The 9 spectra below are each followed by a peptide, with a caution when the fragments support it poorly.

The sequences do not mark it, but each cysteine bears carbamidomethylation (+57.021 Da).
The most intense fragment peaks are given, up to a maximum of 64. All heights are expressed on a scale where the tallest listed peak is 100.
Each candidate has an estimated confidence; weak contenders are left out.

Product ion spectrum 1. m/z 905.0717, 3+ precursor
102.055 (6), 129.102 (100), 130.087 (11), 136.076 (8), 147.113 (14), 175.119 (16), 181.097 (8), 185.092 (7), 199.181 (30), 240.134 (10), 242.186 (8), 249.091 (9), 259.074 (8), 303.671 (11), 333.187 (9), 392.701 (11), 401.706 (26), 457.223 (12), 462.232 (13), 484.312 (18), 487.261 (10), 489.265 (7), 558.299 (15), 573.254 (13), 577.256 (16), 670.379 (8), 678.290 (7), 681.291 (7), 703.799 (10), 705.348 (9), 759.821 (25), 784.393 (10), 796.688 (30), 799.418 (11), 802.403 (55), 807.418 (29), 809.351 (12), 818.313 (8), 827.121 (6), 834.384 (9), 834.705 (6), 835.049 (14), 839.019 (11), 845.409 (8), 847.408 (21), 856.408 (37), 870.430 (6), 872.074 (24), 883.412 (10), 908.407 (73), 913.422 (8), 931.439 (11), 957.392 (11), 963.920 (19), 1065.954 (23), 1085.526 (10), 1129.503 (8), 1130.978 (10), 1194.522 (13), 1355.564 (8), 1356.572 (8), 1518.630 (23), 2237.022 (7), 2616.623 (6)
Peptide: no peptide assigned

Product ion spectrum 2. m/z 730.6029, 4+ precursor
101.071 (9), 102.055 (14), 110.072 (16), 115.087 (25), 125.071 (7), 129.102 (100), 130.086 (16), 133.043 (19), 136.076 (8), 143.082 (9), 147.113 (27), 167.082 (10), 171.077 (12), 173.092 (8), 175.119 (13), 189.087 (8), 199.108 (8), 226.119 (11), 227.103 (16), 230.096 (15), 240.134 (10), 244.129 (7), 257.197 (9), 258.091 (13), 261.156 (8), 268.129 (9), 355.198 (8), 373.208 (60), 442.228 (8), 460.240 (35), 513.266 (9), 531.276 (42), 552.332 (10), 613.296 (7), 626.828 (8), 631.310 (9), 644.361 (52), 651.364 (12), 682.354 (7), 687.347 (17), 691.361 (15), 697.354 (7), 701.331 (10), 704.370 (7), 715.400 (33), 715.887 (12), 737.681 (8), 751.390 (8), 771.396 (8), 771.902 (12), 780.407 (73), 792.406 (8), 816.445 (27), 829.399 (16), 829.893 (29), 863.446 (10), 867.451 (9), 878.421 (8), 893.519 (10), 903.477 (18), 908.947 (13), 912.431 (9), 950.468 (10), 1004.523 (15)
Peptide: none found

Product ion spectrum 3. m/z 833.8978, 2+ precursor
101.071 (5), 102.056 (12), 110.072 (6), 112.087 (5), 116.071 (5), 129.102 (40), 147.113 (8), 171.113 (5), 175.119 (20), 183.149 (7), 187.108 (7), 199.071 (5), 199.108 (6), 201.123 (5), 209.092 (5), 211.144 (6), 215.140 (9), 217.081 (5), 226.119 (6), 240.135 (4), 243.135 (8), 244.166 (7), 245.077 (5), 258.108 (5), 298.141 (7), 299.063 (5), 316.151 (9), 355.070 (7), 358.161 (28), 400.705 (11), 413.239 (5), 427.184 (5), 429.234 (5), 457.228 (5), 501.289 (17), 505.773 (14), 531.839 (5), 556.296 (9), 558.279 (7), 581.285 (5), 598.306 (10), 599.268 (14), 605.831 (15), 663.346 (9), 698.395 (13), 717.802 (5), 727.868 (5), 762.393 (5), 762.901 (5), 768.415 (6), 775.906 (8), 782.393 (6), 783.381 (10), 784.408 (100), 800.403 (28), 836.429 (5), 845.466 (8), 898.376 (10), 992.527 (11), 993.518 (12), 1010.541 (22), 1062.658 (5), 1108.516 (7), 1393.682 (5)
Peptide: no reliable match

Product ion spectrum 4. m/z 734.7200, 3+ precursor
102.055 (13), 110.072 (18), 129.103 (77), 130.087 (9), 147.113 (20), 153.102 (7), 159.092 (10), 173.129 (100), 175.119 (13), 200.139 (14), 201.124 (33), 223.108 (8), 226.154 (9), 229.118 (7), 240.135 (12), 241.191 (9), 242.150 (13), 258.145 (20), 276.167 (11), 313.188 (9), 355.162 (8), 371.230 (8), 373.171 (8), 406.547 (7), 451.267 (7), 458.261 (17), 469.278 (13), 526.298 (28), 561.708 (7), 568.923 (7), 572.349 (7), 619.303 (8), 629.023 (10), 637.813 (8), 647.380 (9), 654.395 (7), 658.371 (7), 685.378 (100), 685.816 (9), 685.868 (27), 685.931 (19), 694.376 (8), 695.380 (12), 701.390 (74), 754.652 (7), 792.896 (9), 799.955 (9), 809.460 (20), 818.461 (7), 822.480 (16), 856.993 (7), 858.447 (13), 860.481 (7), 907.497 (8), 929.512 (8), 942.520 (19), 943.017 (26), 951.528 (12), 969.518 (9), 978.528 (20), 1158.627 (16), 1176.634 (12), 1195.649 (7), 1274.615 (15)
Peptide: no reliable match

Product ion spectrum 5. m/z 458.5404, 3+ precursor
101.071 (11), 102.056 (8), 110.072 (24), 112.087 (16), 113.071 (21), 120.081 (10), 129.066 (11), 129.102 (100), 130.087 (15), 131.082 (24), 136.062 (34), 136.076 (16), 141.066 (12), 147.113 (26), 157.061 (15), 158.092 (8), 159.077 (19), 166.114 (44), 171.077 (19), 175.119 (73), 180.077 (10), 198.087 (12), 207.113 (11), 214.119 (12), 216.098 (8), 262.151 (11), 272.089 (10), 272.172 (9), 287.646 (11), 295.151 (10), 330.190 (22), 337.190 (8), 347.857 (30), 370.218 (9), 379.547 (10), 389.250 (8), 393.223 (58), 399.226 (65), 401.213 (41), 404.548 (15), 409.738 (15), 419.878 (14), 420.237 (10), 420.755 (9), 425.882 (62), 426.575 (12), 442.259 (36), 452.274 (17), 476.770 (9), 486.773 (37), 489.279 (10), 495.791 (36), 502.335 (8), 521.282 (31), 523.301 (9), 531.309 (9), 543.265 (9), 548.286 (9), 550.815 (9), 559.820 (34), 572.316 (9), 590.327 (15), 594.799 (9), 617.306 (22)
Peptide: SFS[+79.9663]RSSRSHSR
ID confidence: 40%
Other contenders: SFSRS[+79.9663]SRSHSR (prob. 20%); SFSRSSRS[+79.9663]HSR (prob. 15%); SFSRSS[+79.9663]RSHSR (prob. 15%)
Too few site-determining ions to place the modification firmly.
Protein match: Arginine/serine-rich protein 1 (RSRP1, Q9BUV0)
Protein positions: 38-48
Species: Homo sapiens
Ions assigned for the first candidate: 110.072 (imm(H)), 112.087 (imm(R-NH3)), 120.081 (imm(F)), 158.092 (y1-NH3), 175.119 (y1), 207.113 (a2), 262.151 (y2), 425.882 (precursor-H3PO4 3+), 486.773 (y8 2+), 521.282 (y9-H3PO4 2+), 594.799 (y10-H3PO4 2+)

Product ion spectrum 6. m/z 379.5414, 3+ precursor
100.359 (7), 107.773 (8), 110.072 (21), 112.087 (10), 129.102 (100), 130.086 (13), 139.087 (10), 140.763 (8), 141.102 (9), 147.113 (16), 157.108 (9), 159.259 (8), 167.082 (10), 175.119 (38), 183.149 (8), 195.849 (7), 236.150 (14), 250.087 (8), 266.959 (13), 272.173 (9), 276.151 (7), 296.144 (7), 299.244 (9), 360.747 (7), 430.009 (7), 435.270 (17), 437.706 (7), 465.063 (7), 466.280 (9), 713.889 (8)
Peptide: no peptide assigned

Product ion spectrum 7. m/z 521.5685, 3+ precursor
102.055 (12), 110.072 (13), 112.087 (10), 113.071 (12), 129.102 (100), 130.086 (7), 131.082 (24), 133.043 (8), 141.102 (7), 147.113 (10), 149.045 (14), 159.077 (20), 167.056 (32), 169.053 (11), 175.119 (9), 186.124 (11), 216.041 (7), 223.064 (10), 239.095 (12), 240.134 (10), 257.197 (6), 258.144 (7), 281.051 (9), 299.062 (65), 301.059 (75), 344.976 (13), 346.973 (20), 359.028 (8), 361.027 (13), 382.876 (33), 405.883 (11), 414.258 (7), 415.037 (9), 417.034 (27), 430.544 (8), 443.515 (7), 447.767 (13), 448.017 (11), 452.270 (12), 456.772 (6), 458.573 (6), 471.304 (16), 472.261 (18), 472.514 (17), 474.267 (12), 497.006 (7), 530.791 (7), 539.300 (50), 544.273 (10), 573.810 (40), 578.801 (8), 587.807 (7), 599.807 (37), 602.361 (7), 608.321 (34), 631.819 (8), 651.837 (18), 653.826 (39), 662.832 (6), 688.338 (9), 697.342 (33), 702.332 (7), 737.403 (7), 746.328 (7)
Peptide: ASCS[+79.9663]PSRHEARPK
ID confidence: 98%
Other contenders: -
Precursor error: +1.0 ppm
Explained intensity: 36%
Cleavages seen: 6 of 12
Protein match: Amyloid-beta A4 precursor protein-binding family A member 2 (APBA2, Q99767)
Protein positions: 270-282
Species: Homo sapiens
Residues the ladder does not order: C3-S4, P5-R7, H8-E9, A10-P12
Ions assigned: 102.055 (imm(E)), 110.072 (imm(H)), 112.087 (imm(R-NH3)), 129.102 (y1-H2O), 130.086 (y1-NH3), 131.082 (a2), 133.043 (imm(C(cam))), 147.113 (y1), 159.077 (b2), 471.304 (y4), 530.791 (y9-NH3 2+), 539.300 (y9 2+), 573.810 (y10-H3PO4 2+), 653.826 (y11-H3PO4 2+), 697.342 (y12-H3PO4 2+), 737.403 (y6), 746.328 (y12 2+)

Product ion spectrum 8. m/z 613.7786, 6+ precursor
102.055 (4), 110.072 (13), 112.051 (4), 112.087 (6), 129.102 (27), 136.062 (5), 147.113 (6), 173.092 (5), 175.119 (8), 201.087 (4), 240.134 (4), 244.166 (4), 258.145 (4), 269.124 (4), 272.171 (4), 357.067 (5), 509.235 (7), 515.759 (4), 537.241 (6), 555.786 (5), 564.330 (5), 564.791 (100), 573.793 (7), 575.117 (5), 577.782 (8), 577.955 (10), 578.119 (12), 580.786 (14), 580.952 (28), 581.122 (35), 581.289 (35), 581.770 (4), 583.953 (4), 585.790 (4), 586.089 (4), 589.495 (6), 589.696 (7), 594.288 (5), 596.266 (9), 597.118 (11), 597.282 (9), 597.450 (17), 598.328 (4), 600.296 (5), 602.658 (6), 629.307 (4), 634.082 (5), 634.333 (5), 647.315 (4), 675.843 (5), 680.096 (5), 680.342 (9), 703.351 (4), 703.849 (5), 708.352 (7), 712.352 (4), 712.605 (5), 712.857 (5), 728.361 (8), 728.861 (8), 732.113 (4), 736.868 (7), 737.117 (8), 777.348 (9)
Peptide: unknown

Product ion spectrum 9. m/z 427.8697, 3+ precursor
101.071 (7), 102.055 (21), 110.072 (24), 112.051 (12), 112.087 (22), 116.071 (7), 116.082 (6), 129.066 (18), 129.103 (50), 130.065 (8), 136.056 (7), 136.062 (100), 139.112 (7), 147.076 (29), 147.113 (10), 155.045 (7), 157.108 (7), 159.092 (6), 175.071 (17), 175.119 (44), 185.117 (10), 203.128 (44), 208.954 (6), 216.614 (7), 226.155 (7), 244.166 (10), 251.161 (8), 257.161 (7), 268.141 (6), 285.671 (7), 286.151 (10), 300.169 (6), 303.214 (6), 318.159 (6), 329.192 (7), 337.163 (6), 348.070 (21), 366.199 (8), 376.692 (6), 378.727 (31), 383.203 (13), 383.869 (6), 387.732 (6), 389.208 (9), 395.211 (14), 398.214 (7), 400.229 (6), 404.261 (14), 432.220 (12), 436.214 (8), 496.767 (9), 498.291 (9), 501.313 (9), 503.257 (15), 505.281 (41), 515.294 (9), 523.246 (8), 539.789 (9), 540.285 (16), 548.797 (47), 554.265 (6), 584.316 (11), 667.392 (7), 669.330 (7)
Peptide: no reliable match

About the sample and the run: The specimen is from Homo sapiens. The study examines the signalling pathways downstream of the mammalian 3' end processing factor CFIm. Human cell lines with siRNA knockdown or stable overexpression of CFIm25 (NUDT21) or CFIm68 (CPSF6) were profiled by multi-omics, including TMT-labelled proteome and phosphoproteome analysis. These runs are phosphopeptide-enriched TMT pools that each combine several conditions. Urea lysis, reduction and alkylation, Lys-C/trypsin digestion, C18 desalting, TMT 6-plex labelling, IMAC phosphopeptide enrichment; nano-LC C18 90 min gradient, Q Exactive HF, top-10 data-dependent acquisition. Mass spectrometer used: Q Exactive HF.